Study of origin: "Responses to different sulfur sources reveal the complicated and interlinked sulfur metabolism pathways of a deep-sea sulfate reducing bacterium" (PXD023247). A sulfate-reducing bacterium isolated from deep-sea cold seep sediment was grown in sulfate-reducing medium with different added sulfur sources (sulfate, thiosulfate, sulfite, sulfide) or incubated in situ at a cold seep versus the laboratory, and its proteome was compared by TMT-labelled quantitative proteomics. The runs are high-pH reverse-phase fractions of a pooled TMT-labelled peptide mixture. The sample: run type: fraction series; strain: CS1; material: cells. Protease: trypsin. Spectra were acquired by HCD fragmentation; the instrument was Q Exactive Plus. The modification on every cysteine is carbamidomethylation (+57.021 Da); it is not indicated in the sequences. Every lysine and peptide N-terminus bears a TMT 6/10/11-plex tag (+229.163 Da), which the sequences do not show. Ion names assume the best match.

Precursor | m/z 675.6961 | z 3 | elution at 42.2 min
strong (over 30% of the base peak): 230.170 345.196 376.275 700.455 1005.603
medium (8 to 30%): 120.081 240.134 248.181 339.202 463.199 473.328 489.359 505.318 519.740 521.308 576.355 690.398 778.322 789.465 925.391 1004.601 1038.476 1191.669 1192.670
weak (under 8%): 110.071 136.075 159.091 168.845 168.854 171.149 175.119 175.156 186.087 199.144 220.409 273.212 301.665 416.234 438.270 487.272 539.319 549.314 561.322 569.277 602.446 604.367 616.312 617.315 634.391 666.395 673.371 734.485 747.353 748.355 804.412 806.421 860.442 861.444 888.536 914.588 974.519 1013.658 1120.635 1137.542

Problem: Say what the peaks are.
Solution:
- 120.081: imm. F
- 230.170: cleaved tag
- 376.275: y1
- 505.318: y2
- 576.355: y3
- 673.371: y4-NH3
- 690.398: y4
- 778.322: b5
- 789.465: y5
- 888.536: y6
- 925.391: b6
- 1038.476: b7
- 1137.542: b8

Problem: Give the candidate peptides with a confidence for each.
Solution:
* M(ox)DNGDFIVVVNAEK (98%)

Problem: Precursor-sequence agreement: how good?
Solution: That is an error of +0.5 ppm, since the calculated m/z is 675.6958.